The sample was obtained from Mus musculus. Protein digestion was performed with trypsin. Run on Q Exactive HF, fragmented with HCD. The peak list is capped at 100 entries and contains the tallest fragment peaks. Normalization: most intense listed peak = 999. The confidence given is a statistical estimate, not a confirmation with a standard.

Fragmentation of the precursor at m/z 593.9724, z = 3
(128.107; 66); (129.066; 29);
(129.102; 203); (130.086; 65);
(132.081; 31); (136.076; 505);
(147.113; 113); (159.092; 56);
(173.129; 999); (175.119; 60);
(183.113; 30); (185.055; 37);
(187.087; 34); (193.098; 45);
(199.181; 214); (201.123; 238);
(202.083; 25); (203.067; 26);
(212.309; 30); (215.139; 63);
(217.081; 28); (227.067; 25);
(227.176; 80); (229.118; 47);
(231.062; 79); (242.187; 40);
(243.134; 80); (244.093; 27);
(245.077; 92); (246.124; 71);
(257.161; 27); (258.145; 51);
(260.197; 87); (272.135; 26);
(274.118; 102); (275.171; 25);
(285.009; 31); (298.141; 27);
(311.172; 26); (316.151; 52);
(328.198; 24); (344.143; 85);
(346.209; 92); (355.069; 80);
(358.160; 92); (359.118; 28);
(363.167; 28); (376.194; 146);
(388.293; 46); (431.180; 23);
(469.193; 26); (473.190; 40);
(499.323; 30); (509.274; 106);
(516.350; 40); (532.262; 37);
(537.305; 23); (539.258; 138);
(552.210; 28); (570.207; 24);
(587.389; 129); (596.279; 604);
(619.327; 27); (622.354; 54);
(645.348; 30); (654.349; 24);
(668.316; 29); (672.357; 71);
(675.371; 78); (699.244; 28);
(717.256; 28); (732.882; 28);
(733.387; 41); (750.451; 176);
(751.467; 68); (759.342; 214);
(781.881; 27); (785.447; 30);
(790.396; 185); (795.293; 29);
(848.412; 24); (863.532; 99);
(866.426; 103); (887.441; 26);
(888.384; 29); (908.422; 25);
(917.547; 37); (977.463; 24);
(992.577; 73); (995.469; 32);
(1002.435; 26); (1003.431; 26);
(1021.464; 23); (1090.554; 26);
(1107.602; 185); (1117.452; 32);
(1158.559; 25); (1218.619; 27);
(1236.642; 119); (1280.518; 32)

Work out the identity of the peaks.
{"129.102": "y1-H2O", "130.086": "y1-NH3", "136.076": "immonium Y", "147.113": "y1", "173.129": "a2", "183.113": "b2-H2O", "201.123": "b2", "203.067": "int(DD-CO)", "215.139": "int(LE-CO)", "217.081": "int(ED-CO)", "227.067": "int(ED-H2O)", "229.118": "int(ID)", "231.062": "int(DD)", "242.187": "y2-H2O", "243.134": "int(LE)", "245.077": "int(ED)", "257.161": "int(QK)", "260.197": "y2", "298.141": "b3-H2O", "316.151": "b3", "328.198": "int(AQK)", "344.143": "int(IDD)", "358.160": "int(DLE)", "363.167": "int(YAQ)", "388.293": "y3", "431.180": "b4", "473.190": "int(DDLE)", "499.323": "y4-NH3", "516.350": "y4", "587.389": "y5", "675.371": "y11^2+", "732.882": "y12^2+", "733.387": "y12^2+ 13C", "750.451": "y6", "781.881": "y13-NH3^2+", "790.396": "y13^2+", "863.532": "y7", "992.577": "y8", "1107.602": "y9", "1236.642": "y10"}

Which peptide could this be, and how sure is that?
SIDDLEDELYAQKLK (confident, 99%)
Likely co-fragmented peptide: LISWYDNEYGYSNR [z=3] - y1 175.119, b2 227.176, y3 376.194, y4 539.258, y5 596.279, y6 759.342, y7 888.384, b8 1021.464, y9 1117.452, y10 1280.518